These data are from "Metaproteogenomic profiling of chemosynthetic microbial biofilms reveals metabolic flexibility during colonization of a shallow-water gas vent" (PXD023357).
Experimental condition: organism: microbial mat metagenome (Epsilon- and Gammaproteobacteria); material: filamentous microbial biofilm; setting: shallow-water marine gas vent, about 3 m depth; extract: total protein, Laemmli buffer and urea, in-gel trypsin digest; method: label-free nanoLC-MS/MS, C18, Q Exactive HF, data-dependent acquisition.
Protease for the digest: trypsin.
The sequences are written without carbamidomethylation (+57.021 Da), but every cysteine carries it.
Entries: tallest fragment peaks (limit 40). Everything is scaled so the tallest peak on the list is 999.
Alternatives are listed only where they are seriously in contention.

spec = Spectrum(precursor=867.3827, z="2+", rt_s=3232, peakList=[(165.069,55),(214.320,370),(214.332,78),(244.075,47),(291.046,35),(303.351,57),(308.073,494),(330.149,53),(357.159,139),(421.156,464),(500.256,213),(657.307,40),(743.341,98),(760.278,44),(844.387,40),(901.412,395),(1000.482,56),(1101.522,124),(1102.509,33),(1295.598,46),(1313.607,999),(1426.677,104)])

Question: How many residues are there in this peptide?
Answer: The peptide is 16 residues long.

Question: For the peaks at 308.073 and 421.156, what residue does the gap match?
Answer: The two peaks differ by 113.083; this matches leucine or isoleucine (L/I), residue mass 113.084.

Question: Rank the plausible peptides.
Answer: {"M[Oxidation]CLPDTVGTGADSHTR": "99%"}

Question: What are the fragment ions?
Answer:
b2-CH4SO	244.075
b2	308.073
b3-CH4SO	357.159
b3	421.156
y4	500.256
y13++	657.307
y7	743.341
y8	844.387
y9	901.412
y10	1000.482
y11	1101.522
y13-H2O	1295.598
y13	1313.607
y14	1426.677

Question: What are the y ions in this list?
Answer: y4, y7, y8, y9, y10, y11, y13 and y14.